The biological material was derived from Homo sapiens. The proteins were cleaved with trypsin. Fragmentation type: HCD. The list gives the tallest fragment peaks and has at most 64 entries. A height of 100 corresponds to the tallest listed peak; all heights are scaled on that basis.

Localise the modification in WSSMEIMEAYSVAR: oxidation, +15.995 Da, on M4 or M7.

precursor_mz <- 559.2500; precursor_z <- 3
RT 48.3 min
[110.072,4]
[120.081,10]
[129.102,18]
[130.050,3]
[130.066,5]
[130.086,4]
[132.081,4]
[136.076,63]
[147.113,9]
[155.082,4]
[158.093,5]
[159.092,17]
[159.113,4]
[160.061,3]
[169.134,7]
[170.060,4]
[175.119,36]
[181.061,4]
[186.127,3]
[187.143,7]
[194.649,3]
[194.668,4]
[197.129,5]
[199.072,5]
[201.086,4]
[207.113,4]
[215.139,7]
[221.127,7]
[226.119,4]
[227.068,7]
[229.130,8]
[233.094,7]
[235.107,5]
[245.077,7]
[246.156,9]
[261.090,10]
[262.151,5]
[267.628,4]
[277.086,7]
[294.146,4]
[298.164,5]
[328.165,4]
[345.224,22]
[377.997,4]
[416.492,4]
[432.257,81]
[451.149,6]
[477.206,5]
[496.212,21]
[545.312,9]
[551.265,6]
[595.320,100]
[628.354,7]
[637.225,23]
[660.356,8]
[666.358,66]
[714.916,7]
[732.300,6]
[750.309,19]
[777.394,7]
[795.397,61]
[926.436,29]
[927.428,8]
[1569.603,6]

M4, not M7, is consistent with b5 at 637.225, b6 at 750.309 and y8 at 926.436. site: M4 | peptide: WSSM(+15.99)EIMEAYSVAR.

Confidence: 90%
Explained peaks: 136.076: Y immonium; 158.093: y1-NH3; 159.092: W immonium; 175.119: y1; 201.086: EA internal; 207.113: AY-CO internal; 229.130: y2-NH3; 233.094: ME-CO internal; 235.107: AY internal; 246.156: y2; 261.090: ME internal; 277.086: M(+15.99)E internal; 298.164: y5²⁺; 345.224: y3; 432.257: y4; 451.149: SSM(+15.99)E internal; 595.320: y5; 637.225: b5; 666.358: y6; 732.300: b6-H2O; 750.309: b6; 777.394: y7-H2O; 795.397: y7; 926.436: y8